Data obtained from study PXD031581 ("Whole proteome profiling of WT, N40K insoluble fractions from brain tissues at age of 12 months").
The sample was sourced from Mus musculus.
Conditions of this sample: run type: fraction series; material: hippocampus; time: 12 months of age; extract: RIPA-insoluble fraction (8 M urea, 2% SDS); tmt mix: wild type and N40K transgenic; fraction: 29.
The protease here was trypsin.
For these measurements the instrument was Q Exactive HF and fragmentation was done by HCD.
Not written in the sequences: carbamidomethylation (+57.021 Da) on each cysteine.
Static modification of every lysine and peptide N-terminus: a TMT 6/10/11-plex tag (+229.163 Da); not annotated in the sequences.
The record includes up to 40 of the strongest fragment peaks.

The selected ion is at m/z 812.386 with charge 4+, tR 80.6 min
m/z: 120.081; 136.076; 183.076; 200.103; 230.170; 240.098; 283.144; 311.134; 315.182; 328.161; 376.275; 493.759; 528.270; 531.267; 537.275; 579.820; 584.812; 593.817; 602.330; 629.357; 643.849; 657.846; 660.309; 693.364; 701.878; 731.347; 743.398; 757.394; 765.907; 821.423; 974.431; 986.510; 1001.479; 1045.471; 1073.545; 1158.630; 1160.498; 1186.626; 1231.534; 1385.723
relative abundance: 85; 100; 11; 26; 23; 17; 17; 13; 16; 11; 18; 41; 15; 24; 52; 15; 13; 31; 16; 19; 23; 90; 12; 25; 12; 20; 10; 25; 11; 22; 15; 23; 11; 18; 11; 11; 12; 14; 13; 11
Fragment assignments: imm Y (136.076), b9^2+ (657.846), imm F (120.081), b7^2+ (537.275), b6^2+ (493.759), b8^2+ (593.817), internal QA (200.103), b10^2+ (693.364), b11^2+ (757.394), y4-CH4SO (531.267), intact tag (230.170), b6 (986.510), b12^2+ (821.423), y6-CH4SO (731.347), b3 (629.357), y9-CH4SO (1045.471), b3^2+ (315.182), b7-H2O^2+ (528.270), y8-CH4SO (974.431), b8 (1186.626), y11-CH4SO (1231.534), b8-H2O^2+ (584.812), y5-CH4SO (660.309), y10-CH4SO (1160.498), internal QAQ (328.161), a8 (1158.630), b7 (1073.545), b10 (1385.723)
Peptide call: RQDLEDSLQAQQYFADANEAESWM(ox)R (strong, 90%)
Chemical formula: C135[13C]4H209N38[15N]O49S
Calculated mass: 3245.4887 Da
Intensity explained: 82%
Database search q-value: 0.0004
Source protein: Spectrin alpha chain, non-erythrocytic 1 (Sptan1, P16546)
Position in protein: 883-907
Species: Mus musculus
Precursor neutral mass: 3245.515 Da